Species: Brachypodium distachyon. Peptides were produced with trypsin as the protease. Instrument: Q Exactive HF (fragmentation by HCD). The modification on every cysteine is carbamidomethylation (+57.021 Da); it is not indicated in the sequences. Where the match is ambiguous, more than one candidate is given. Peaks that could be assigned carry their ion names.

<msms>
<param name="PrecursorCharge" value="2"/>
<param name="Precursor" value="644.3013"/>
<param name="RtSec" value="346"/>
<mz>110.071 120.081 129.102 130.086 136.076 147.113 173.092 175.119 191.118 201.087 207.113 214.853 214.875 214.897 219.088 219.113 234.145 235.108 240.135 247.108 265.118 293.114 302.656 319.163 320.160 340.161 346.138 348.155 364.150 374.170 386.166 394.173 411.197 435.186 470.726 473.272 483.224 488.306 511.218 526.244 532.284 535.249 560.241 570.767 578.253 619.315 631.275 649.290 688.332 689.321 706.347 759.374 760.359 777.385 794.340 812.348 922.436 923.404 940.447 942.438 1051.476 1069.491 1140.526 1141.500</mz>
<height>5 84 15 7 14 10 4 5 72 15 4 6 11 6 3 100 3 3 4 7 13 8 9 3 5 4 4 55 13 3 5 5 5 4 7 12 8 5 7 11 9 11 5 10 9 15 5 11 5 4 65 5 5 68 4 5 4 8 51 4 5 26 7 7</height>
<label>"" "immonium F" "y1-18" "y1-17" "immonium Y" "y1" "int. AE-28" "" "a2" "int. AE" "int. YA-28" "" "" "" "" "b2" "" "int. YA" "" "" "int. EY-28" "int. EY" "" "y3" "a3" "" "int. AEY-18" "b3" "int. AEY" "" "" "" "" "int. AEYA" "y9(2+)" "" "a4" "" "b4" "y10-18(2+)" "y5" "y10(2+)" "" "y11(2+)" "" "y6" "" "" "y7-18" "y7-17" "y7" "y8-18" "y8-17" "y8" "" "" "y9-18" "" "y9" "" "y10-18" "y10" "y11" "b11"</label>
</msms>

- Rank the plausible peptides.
  FAEYASSGRGDK [99%]

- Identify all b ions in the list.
  b2, b3, b4 and b11.

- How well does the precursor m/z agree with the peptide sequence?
  Referenced to the computed m/z of 644.3018, the error is -0.8 ppm.

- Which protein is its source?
  NAD-dependent epimerase/dehydratase domain-containing protein (LOC100829026, I1H2M6), residues 360 to 371.

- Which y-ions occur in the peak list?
  y1, y3, y5, y6, y7, y8, y9, y10 and y11.